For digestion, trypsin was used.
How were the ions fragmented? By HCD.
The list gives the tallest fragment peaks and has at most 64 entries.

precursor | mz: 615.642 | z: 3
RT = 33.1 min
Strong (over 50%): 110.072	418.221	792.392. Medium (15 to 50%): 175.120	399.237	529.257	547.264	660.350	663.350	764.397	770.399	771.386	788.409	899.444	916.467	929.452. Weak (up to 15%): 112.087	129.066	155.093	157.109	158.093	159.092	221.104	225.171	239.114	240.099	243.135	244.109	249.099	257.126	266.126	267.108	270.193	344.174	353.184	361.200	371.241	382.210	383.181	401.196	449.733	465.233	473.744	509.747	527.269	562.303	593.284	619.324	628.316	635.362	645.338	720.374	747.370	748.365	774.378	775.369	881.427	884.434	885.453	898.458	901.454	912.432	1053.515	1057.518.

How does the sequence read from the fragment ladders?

Converting the precursor at m/z 615.642 (3+) to neutral mass gives 1843.904 Da.

y ions: C-terminus first, starting mass water plus a proton (19.018):
y1 175.120: +156.102 = R
y2 361.200: +186.080 = W
y3 418.221: +57.021 = G
y4 547.264: +129.043 = E
y5 660.350: +113.086 = L/I
y6 788.409: +128.059 = Q
y7 916.467: +128.058 = Q
Whole peptide (MH+) minus the last y ion: 928.44 = a gap of unknown composition

Beginning at a proton (1.007), read the b ions from the N-terminus:
b2 270.193: +269.186 = maybe L/I + R; order not shown
b3 399.237: +129.044 = perhaps E
b4 562.303: +163.066 = Y
b5 663.350: +101.047 = T
b6 792.392: +129.042 = E
b7 929.452: +137.060 = H
b8 1057.518: +128.066 = Q

Partial sequence: <269.186><129.044>YTEHQQLEGWR. Each L may be isoleucine.

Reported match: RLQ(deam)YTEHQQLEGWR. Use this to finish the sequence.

269.186 Da is RL, whose residues add up to 269.185.
129.044 Da is Q(deam), whose residues add up to 129.043.
The peptide's calculated mass is 1843.897 Da.

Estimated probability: 99%
Identified fragments:
* 792.392 = b6
* 418.221 = y3
* 110.072 = Imm-H
* 660.350 = y5
* 788.409 = y6
* 547.264 = y4
* 764.397 = a6
* 929.452 = b7
* 916.467 = y7
* 175.120 = y1
* 771.386 = y6-NH3
* 899.444 = y7-NH3
* 529.257 = b8 2+
* 663.350 = b5
* 399.237 = b3
* 770.399 = y6-H2O
* 901.454 = a7
* 645.338 = b5-H2O
* 898.458 = y7-H2O
* 249.099 = internal EH-H2O
* 465.233 = b7 2+
* 775.369 = b6-NH3
* 266.126 = internal HQ
* 562.303 = b4
* 158.093 = y1-NH3
* 159.092 = Imm-W
* 239.114 = internal EH-CO
* 774.378 = b6-H2O
* 449.733 = y7-H2O 2+
* 270.193 = b2
* 593.284 = b9 2+
* 244.109 = internal GW
* 267.108 = internal EH
* 344.174 = y2-NH3
* 382.210 = b3-NH3
* 157.109 = y1-H2O
* 1057.518 = b8
* 361.200 = y2
* 401.196 = y3-NH3
* 527.269 = y8 2+
* 243.135 = internal LQ(deam)
* 257.126 = internal QQ
* 371.241 = a3
* 912.432 = b7-NH3
* 112.087 = Imm-R-NH3